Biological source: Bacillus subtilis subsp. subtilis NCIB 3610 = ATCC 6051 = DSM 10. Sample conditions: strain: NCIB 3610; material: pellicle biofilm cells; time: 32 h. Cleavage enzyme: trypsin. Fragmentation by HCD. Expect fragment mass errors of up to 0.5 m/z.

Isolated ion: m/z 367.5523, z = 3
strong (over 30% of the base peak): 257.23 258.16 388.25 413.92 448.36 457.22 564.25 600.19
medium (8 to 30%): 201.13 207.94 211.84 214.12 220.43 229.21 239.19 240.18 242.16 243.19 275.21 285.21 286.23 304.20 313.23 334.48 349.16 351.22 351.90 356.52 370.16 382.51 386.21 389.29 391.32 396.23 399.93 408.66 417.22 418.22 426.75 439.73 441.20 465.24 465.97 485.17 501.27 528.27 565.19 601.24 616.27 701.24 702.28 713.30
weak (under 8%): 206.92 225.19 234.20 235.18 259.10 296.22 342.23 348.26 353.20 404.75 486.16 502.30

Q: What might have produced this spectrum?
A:
1) GRVTADLIQK (prob. 0.99)

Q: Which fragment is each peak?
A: 214.12 [b2], 234.20 [b5-H2O++], 257.23 [y2-H2O], 275.21 [y2], 285.21 [a3], 296.22 [b3-NH3], 313.23 [b3], 348.26 [b7-H2O++], 388.25 [y3], 389.29 [y3 iso1], 404.75 [b8-H2O++], 413.92 [b8++], 485.17 [b5], 486.16 [b5 iso1], 501.27 [y4], 502.30 [y4 iso1], 600.19 [b6], 601.24 [b6 iso1], 616.27 [y5], 713.30 [b7]

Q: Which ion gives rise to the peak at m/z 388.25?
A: What appears at m/z 388.25 is y3, namely the last 3 residues (IQK), charge 1+.

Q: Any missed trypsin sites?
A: 1, after R2.